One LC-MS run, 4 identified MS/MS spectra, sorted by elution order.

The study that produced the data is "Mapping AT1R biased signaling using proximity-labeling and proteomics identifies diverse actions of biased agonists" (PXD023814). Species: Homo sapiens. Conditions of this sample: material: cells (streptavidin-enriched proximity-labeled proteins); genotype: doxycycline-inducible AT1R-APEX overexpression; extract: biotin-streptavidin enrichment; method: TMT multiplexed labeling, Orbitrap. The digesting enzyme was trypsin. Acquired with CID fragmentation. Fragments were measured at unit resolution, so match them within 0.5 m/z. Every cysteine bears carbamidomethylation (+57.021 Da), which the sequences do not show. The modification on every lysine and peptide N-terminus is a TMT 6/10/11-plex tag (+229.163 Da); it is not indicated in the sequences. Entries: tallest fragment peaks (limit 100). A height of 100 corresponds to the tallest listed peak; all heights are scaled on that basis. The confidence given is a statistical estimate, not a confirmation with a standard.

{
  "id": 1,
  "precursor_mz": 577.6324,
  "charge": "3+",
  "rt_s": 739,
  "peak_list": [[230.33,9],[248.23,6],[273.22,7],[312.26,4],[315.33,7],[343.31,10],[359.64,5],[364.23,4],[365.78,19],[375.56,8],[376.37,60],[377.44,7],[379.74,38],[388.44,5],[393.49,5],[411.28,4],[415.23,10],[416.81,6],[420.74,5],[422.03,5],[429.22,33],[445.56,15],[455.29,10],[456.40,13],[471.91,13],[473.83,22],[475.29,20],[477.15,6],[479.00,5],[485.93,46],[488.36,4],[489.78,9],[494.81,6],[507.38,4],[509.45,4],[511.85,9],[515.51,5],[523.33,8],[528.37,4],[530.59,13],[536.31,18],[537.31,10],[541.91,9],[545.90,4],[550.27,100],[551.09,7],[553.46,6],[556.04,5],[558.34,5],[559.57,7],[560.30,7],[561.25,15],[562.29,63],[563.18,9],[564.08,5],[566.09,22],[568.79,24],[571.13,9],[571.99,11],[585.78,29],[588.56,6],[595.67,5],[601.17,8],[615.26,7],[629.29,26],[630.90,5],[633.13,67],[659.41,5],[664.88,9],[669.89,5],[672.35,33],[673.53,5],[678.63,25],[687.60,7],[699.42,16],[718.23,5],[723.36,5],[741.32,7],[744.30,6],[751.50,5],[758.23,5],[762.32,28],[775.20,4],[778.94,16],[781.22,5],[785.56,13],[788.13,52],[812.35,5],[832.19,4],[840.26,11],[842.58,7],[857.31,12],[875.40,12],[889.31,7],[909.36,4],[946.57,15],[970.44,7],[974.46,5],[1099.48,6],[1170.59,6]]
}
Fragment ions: b4 (672.35), y9^2 (473.83), y11^2 (566.09), b13^2 (778.94), y8^2 (445.56), y9 (946.57), y10^2 (530.59), b5 (785.56), y4 (571.13), b3 (601.17), y8 (889.31), b6 (842.58), y7^2 (416.81), y5 (718.23), b4 iso1 (673.53), y3 (411.28), y2 (312.26), b2 (488.36)
Candidate peptides:
  EEIALGGGGFCVHR (high)
Share of listed intensity explained: 16%
Order not fixed by the main ion series: E1-E2

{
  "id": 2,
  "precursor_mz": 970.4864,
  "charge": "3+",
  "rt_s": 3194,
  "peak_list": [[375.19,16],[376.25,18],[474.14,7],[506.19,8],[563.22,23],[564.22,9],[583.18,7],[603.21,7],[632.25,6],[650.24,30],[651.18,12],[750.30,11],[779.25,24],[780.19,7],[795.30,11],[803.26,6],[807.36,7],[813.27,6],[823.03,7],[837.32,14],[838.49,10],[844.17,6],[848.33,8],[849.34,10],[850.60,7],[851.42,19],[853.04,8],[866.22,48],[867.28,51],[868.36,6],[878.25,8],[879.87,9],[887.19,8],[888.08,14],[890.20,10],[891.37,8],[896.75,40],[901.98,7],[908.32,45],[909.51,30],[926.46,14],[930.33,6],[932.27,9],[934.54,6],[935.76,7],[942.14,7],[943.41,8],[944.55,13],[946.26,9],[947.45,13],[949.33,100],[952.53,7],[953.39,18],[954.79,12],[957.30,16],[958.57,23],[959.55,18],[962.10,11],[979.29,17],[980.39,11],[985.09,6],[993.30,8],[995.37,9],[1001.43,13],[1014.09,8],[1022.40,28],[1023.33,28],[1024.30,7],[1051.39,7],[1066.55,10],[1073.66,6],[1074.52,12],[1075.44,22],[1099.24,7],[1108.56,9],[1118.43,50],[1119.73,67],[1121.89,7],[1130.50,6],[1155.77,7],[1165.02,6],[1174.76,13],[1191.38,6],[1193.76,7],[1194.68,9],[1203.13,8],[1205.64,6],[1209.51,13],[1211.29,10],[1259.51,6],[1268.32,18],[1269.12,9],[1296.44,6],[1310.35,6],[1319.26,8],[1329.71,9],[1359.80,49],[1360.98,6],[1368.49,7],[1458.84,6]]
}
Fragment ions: b8 (1118.43), y8 (866.22), b6 (908.32), y16^2 (896.75), b6 iso1 (909.51), y6 (650.24), b16^2 (1022.40), y7 (779.25), y5 (563.22), y17^2 (953.39), b21^2 (1268.32), y9 (979.29), y3 (375.19), b5 (837.32), y18^2 (1001.43), y11 (1209.51), y6 iso1 (651.18), b4 (750.30), y9 iso1 (980.39), y8-NH3 (849.34), y5 iso1 (564.22), y10 (1108.56), y4 (506.19), b2 (474.14), b3 (603.21), y7 iso1 (780.19), b18^2 (1130.50), y11-H2O (1191.38), y6-H2O (632.25)
Candidate peptides:
  IMEFSAPLPLENETEISESGMTVR (high)
Share of listed intensity explained: 37%
Order not fixed by the main ion series: I1-M2, P9-E13, T22-R24

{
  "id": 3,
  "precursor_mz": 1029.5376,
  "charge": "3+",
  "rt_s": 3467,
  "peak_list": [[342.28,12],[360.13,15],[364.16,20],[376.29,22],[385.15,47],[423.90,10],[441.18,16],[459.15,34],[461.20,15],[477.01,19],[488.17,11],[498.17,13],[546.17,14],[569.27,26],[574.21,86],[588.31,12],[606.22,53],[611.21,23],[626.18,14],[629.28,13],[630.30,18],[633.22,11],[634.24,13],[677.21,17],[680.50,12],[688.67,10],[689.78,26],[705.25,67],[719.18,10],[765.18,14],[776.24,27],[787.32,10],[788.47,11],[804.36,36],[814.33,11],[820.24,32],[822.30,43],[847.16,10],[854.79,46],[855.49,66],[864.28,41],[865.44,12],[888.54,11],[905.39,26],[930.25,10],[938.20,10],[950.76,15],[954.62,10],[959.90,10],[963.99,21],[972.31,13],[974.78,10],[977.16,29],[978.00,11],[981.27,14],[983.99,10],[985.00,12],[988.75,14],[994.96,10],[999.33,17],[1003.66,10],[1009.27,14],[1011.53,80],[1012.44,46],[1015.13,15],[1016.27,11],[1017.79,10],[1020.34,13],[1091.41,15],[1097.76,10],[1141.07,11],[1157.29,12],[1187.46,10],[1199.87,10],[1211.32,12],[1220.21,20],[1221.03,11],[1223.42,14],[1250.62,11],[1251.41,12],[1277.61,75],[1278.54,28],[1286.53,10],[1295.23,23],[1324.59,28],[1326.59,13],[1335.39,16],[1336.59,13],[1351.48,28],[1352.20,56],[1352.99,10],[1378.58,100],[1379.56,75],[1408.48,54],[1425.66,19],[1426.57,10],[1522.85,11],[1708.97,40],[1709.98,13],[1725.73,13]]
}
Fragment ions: b10 (1378.58), b9 (1277.61), b10 iso1 (1379.56), b23^2 (1408.48), y3 (385.15), y15^2 (854.79), b5 (864.28), y15 (1708.97), b22^2 (1351.48), b9 iso1 (1278.54), y16^2 (905.39), y5 (569.27), b21^2 (1295.23), b7 (1091.41), b15^2 (950.76), b16^2 (1015.13), y4 (498.17), y15 iso1 (1709.98), b5 iso1 (865.44), b20-H2O^2 (1250.62), b2 (488.17), y10 (1187.46), y11 (1286.53)
Candidate peptides:
  EEFQTLNSVTPPLDVEECSIALLPR (high)
Share of listed intensity explained: 33%
Order not fixed by the main ion series: E1-E2, F3-T5, L6-N7, S8-V9, P11-D14, E17-I20, P24-R25

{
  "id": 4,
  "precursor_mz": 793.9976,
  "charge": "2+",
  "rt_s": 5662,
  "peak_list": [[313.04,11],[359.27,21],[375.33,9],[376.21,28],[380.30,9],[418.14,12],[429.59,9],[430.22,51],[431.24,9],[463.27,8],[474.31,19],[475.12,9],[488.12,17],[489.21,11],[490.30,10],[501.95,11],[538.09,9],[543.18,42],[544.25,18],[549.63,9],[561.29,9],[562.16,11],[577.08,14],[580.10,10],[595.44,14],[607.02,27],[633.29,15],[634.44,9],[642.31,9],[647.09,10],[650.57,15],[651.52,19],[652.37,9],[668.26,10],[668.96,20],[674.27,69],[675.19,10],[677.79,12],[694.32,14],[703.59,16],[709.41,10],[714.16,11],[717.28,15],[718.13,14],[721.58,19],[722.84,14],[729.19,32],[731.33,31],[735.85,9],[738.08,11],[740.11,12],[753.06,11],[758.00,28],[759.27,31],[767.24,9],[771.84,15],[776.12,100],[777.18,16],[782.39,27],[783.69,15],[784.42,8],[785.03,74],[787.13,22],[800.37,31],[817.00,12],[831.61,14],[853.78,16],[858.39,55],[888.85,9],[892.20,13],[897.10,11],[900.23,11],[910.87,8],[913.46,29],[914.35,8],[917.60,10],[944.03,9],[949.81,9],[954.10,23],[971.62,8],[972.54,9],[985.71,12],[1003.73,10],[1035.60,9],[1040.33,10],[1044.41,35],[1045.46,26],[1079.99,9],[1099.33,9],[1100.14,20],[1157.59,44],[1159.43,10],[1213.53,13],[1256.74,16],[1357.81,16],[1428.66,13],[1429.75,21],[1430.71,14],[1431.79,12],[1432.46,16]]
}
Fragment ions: p-H2O^2 (785.03), b4 (674.27), b6 (858.39), b2 (430.22), y10 (1157.59), b3 (543.18), y9 (1044.41), y6 (729.19), y7 (800.37), y8 (913.46), y9 iso1 (1045.46), b3 iso1 (544.25), y4 (488.12), y11 (1256.74), b4 iso1 (675.19), b2 iso1 (431.24), b7 (971.62), y8 iso1 (914.35)
Candidate peptides:
  TVLMIAIQLLSR (fairly high)
  TVLMIAIQLISR (very low)
The sequence fits with Ile and with Leu.
Share of listed intensity explained: 32%
Order not fixed by the main ion series: L9-R12